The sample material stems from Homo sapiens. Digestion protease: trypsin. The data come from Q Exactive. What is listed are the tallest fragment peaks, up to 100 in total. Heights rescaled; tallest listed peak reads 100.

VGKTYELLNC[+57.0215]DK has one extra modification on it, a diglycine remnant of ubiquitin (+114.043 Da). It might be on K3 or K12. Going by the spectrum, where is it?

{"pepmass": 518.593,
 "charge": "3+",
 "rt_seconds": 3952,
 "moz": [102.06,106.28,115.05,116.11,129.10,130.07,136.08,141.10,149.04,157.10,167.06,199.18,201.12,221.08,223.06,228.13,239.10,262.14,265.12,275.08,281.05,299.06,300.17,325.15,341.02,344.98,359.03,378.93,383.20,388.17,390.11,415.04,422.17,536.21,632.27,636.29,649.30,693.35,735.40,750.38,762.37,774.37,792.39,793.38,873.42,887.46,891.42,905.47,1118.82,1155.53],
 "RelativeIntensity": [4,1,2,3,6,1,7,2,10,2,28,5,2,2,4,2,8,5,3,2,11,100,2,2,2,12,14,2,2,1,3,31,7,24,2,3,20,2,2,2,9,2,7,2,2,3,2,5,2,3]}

When tested against y3 at 422.17, y5 at 649.30 and y6 at 762.37, the placement at K3 holds and the placement at K12 does not. The site is K3: VGK[+114.0429]TYELLNC[+57.0215]DK.

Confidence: almost certain
Ions assigned: 536.21 y4, 649.30 y5, 762.37 y6, 422.17 y3, 136.08 Imm-Y, 792.39 b6, 129.10 a2, 905.47 b7, 262.14 y2, 102.06 Imm-E, 1155.53 y9, 390.11 internal-NC[+57.0215]D, 887.46 b7-H2O, 636.29 internal-K[+114.0429]TYE, 873.42 y7-H2O, 632.27 y5-NH3, 325.15 y5++, 774.37 b6-H2O, 891.42 y7, 157.10 b2